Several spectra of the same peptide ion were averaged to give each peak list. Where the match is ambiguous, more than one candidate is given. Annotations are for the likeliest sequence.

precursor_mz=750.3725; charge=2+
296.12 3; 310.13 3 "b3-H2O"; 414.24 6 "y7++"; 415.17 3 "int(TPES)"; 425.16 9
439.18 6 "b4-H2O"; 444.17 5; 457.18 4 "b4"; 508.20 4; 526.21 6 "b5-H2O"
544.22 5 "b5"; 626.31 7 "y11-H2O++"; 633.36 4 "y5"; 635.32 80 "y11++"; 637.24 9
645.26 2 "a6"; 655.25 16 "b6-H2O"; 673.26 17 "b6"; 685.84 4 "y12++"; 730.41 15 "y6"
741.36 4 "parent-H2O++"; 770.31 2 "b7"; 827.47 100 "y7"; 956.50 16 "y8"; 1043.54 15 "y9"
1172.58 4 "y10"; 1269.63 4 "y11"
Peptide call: ETPESEPPPTFLR
Est. probability: 0.99
Other contenders: none in contention
Modified residues: none
Chemical formula: C67H102N16O23
Explained intensity: 92%
Backbone bonds with an ion: 8 of 12
Order taken from the database: P9-R13

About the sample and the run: The sample originates from Zea mays. The peptide ions were fragmented by CID.